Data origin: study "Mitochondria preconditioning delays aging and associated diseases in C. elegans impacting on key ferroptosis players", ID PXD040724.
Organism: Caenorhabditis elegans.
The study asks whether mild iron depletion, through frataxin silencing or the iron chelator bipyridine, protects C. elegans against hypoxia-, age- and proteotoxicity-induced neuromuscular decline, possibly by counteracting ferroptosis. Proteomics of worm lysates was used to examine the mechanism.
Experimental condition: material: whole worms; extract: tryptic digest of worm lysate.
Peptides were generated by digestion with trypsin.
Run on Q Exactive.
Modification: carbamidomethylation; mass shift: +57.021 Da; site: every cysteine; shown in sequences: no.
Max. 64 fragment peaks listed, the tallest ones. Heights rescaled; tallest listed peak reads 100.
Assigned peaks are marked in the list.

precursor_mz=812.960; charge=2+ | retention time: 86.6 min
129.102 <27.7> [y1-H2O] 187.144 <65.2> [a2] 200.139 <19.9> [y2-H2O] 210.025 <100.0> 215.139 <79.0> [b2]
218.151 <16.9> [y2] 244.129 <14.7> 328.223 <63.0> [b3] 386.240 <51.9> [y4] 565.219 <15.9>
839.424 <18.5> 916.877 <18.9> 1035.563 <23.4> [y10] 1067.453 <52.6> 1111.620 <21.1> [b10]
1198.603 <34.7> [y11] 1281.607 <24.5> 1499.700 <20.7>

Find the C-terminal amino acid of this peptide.
K (lysine).

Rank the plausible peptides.
1. TLLVYGHLDVQPAAK | 99%

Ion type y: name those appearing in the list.
y2, y4, y10 and y11.